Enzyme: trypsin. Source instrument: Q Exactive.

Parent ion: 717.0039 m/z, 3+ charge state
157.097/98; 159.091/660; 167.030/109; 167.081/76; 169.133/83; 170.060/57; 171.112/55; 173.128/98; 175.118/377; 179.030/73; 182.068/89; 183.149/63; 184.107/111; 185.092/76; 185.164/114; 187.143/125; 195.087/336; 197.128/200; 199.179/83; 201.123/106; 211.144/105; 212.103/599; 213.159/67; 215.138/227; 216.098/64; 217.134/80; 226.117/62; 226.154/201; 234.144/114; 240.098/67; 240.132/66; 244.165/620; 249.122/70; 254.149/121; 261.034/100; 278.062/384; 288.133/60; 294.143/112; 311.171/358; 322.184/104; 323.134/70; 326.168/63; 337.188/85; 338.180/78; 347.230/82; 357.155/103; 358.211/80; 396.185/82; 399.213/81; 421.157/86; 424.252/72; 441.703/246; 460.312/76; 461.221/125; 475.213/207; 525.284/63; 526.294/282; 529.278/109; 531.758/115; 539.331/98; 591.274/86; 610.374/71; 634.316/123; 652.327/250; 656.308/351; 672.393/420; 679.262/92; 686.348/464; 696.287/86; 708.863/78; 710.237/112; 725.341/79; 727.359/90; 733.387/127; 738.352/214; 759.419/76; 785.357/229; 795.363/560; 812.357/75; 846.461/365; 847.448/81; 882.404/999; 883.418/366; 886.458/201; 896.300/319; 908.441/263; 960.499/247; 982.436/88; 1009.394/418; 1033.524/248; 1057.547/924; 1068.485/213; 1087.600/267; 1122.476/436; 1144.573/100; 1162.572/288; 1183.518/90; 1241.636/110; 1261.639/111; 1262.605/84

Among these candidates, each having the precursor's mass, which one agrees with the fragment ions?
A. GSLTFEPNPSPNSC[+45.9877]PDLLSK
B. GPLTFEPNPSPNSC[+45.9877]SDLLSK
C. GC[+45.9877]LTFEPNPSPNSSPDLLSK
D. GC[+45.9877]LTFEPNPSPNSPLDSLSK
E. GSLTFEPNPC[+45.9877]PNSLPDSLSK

Answer C: GC[+45.9877]LTFEPNPSPNSSPDLLSK. Matched fragment ions of the b and y series: 4 for A, 3 for B, 12 for C, 10 for D and 7 for E.

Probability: 0.99
Marked peaks: 1057.547 is y10, 672.393 is y6, 846.461 is y8, 960.499 is y9, 234.144 is y2, 1241.636 is y12, 529.278 is y10^2, 1144.573 is y11, 679.262 is b6-H2O, 421.157 is b4, 347.230 is y3, 460.312 is y4, 759.419 is y7, 179.030 is a2